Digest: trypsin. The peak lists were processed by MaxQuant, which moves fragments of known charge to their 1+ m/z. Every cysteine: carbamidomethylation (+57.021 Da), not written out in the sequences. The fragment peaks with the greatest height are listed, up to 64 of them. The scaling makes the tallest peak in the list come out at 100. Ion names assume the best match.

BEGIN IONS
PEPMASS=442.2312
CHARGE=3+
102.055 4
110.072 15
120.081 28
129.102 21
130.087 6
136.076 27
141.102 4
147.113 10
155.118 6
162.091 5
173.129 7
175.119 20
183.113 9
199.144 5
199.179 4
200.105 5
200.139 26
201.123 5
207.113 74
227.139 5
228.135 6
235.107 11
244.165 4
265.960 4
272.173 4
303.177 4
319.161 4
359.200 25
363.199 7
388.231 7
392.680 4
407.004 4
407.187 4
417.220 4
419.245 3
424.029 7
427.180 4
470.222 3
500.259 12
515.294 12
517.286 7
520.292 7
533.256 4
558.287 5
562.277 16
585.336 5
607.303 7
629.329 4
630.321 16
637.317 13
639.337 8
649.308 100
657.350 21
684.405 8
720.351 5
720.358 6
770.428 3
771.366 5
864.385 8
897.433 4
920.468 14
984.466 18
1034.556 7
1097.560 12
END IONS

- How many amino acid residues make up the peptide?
  11 residues long.

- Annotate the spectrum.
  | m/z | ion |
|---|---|
| 175.119 | y1 |
| 363.199 | y3 |
| 500.259 | y4 |
| 637.317 | y5 |
| 319.161 | y5++ |
| 392.680 | y6++ |
| 897.433 | y7 |
| 984.466 | y8 |
| 1097.560 | y9 |
| 228.135 | b2 |
| 720.351 | y6-CH4SO |
| 920.468 | y8-CH4SO |
| 200.139 | a2 |
| 110.072 | immonium H |

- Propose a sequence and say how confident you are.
  NLLSLM[+15.9949]HHSTR
Probability: 99%

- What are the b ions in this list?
  b2.

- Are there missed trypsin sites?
  Zero.

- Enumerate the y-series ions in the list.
  y1, y3, y4, y5, y6, y7, y8 and y9.